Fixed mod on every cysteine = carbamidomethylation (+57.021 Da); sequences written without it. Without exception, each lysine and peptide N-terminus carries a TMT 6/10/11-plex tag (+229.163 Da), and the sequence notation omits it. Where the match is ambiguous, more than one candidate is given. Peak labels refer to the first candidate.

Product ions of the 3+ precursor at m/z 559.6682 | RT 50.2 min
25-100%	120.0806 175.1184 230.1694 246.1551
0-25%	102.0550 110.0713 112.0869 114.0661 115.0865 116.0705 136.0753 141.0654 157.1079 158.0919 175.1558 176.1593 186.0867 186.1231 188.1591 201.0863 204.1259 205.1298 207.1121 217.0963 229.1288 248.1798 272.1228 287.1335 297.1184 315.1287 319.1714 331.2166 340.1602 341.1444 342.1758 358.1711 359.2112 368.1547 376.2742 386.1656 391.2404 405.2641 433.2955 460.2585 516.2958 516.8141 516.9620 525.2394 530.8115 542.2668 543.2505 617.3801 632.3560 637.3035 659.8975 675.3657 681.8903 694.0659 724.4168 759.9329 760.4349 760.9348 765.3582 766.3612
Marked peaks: 230.1694 [cleaved tag], 617.3801 [y4], 376.2742 [y1], 530.8115 [b5^2], 359.2112 [b1], 433.2955 [y2], 460.2585 [b2], 331.2166 [a1], 102.0550 [Imm-E], 659.8975 [y8^2]
Leading candidate: ETGWKPSGK
Probability correct: 0.90
Mass error: -2.3 ppm | Explained intensity: 18% | Bonds covered: 5 of 8 | From protein: Histone acetyltransferase KAT2B (Kat2b, Q9JHD1) | Position in protein: 689-697 | Taxon: Mus musculus | Neutral mass: 1675.983 Da

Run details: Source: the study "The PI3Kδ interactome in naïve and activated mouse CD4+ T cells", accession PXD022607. Sample organism: Mus musculus. Experimental condition: material: CD4+ T cell blasts; extract: streptavidin affinity purification; mixed: p110δ-AviTag vs control pull-down, unstimulated vs TCR-stimulated. Cleavage enzyme: trypsin. Fragmentation: HCD; instrument: Q Exactive Plus.